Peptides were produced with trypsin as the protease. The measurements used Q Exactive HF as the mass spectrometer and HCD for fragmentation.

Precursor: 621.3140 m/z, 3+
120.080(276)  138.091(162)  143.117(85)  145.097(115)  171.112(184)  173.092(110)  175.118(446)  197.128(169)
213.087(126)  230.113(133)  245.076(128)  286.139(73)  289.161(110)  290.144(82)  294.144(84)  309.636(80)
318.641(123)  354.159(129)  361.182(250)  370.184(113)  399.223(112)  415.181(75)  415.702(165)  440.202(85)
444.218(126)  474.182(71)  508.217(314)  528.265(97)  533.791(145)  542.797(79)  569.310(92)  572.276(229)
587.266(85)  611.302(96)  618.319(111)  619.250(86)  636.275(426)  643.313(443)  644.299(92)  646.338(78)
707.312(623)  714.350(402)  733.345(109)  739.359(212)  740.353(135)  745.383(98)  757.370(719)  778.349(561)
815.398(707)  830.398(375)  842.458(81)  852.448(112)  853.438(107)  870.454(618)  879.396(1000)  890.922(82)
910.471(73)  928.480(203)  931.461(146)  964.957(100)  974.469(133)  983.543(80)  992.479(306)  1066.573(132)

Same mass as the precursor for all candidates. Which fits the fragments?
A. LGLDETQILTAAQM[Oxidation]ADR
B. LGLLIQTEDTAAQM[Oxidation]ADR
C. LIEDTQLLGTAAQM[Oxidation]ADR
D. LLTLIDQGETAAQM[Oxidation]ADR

A. Totals of matched b and y ions: 18 for A, 14 for B, 12 for C and 12 for D.

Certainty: 99%
Identified fragments: 143.117 = a2+, 145.097 = internal TA-CO, 171.112 = b2+, 173.092 = internal TA, 175.118 = y1+, 230.113 = internal TQ, 245.076 = internal DE, 286.139 = internal GLD, 290.144 = y2+, 309.636 = y5-H2O++, 318.641 = y5++, 354.159 = y6++, 361.182 = y3+, 399.223 = b4+, 415.181 = internal GLDE, 440.202 = y8++, 444.218 = y4-CH4SO+, 474.182 = internal DETQ, 508.217 = y4+, 528.265 = b5+, 572.276 = y5-CH4SO+, 611.302 = b6-H2O+, 619.250 = y5-NH3+, 636.275 = y5+, 643.313 = y6-CH4SO+, 707.312 = y6+, 714.350 = y7-CH4SO+, 739.359 = b7-H2O+, 757.370 = b7+, 778.349 = y7+, 815.398 = y8-CH4SO+, 842.458 = a8+, 852.448 = b8-H2O+, 870.454 = b8+, 879.396 = y8+, 928.480 = y9-CH4SO+, 931.461 = precursor++, 974.469 = y9-H2O+, 983.543 = b9+, 992.479 = y9+, 1066.573 = b10-H2O+